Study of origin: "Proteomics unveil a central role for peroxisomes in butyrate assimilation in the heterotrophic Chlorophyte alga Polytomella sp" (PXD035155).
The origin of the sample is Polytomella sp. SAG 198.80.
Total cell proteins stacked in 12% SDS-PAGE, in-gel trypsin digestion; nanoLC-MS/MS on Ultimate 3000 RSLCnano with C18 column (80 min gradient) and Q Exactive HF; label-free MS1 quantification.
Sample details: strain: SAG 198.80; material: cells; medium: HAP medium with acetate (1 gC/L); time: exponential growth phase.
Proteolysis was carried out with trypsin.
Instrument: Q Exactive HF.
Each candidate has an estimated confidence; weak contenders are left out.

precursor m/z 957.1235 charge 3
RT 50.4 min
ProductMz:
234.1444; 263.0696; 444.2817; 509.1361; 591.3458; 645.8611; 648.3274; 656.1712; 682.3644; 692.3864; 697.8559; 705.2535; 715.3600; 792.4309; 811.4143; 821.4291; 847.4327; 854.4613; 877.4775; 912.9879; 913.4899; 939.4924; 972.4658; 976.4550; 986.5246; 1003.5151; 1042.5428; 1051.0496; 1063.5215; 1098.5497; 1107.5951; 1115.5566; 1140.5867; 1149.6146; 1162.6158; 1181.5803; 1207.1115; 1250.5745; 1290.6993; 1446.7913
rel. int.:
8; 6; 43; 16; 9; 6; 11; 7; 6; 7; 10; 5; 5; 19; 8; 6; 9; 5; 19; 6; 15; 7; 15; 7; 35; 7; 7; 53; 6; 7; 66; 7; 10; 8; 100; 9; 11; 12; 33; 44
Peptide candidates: {"DM[Oxidation]MDM[Oxidation]LEFAGLHGVKPMIETFPLSK": "likely", "DMM[Oxidation]DM[Oxidation]LEFAGLHGVKPMIETFPLSK": "unlikely", "DM[Oxidation]M[Oxidation]DMLEFAGLHGVKPMIETFPLSK": "unlikely"}
Too few site-determining ions to place the modification firmly.
Protein: Enoyl reductase (ER) domain-containing protein (PPAR00522_LOCUS15430, A0A7S0VAU5); Observed mass: 2868.349 Da
Fragment matches (top candidate):
y2: 234.1444
b2: 263.0696
y4: 444.2817
b4: 509.1361
y5: 591.3458
y11^2: 645.8611
b5: 656.1712
y6: 692.3864
b6-CH4SO: 705.2535
y14^2: 792.4309
y7: 821.4291
y16^2: 877.4775
y17^2: 912.9879
y18^2: 986.5246
y19-NH3^2: 1042.5428
y19^2: 1051.0496
y20^2: 1107.5951
y10: 1162.6158
y11: 1290.6993
y13: 1446.7913